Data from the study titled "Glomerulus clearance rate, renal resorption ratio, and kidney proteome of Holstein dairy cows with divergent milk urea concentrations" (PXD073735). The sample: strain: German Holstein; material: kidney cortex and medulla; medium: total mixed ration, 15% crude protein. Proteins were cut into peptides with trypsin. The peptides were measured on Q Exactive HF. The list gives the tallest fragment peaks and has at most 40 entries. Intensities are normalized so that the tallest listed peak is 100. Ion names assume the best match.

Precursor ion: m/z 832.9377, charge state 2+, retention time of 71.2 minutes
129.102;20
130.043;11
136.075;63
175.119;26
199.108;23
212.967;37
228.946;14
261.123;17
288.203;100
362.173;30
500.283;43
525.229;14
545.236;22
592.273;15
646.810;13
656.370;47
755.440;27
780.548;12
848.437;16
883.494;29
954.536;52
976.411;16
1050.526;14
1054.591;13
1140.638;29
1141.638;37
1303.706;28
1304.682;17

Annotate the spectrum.
imm. Y	136.075
y1+	175.119
b2+	199.108
PY internal	261.123
y2+	288.203
b3+	362.173
y4+	500.283
b4+	525.229
y6+	656.370
y7+	755.440
y8+	883.494
y9+	954.536
y11+	1140.638
y11+ iso1	1141.638
y12+	1303.706

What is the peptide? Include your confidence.
TPYYSVAQVGVPDLR
Est. probability: 99%

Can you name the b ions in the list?
b2, b3 and b4.